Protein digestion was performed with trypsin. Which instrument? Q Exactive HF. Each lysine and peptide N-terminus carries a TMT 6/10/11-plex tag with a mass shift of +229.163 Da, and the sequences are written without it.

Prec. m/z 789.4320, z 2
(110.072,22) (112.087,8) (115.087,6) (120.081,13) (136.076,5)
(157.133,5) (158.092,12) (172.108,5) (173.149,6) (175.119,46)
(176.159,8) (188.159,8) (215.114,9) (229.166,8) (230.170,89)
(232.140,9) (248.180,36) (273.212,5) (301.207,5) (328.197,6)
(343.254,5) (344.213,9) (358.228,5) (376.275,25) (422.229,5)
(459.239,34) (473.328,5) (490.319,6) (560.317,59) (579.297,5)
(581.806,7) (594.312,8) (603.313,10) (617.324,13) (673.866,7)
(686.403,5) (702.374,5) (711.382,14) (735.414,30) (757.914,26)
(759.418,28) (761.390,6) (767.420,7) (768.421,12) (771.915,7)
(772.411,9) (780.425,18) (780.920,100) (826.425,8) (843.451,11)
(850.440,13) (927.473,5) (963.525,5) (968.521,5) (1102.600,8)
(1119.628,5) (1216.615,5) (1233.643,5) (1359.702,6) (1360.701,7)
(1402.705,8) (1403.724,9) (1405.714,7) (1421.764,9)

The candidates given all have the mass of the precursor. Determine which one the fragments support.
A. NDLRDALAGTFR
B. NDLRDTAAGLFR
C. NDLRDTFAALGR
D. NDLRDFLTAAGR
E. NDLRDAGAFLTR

Choice C (NDLRDTFAALGR). The b and y ions that match come to 10 for A, 10 for B, 14 for C, 12 for D and 10 for E.

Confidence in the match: almost certain, 99%
Marked peaks: 112.087: imm(R-NH3), 120.081: imm(F), 158.092: y1-NH3, 175.119: y1, 215.114: y2-NH3, 230.170: tag ion, 232.140: y2, 328.197: y3-NH3, 344.213: b1, 459.239: b2, 560.317: y10^2, 581.806: b8^2, 617.324: b9^2, 673.866: b10^2, 702.374: b11^2, 735.414: y7, 780.425: precursor-H2O^2, 780.920: precursor-NH3^2, 826.425: b5-NH3, 843.451: b5, 850.440: y8, 927.473: b6-NH3, 1102.600: y10-NH3, 1119.628: y10, 1216.615: b9-NH3, 1233.643: b9